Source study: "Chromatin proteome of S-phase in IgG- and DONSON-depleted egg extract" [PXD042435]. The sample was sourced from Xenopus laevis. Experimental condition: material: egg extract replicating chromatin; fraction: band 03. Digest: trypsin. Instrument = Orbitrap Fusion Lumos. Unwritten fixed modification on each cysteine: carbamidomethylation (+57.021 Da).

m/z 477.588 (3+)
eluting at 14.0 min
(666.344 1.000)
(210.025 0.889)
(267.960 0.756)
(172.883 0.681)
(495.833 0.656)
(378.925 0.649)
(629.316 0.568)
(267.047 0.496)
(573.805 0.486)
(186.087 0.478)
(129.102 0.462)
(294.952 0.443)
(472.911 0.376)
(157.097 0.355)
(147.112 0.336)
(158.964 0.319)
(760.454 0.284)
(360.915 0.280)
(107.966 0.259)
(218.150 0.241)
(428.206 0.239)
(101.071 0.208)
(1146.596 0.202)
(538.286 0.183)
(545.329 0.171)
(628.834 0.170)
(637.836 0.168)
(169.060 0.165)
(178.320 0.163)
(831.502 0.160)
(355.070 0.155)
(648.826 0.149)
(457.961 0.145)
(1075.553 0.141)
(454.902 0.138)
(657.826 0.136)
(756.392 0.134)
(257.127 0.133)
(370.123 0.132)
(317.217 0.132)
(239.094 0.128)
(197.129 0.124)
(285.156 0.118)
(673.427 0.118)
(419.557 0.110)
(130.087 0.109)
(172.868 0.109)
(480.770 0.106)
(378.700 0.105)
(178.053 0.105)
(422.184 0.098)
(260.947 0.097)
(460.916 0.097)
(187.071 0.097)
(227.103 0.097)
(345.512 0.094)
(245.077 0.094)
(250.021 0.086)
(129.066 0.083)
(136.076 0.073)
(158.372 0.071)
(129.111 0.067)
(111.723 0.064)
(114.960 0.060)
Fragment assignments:
101.071 → Q immonium
129.102 → a2
130.087 → y1-NH3
147.112 → y1
157.097 → b2
218.150 → y2
285.156 → b3
317.217 → y3
480.770 → y9^2
538.286 → y10^2
545.329 → y5
573.805 → y11^2
628.834 → y12-H2O^2
629.316 → y12-NH3^2
637.836 → y12^2
657.826 → y13-NH3^2
666.344 → y13^2
673.427 → y6
760.454 → y7
831.502 → y8
1075.553 → y10
1146.596 → y11
Top hit: VGQADEASKVEVAK (prob. 99%)
Modified residues: none; Formula: C60H103N17O23; Calculated mass: 1429.7413 Da; Matched intensity: 38%; Bond coverage: 12 of 13; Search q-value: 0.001; Measured neutral mass: 1429.742 Da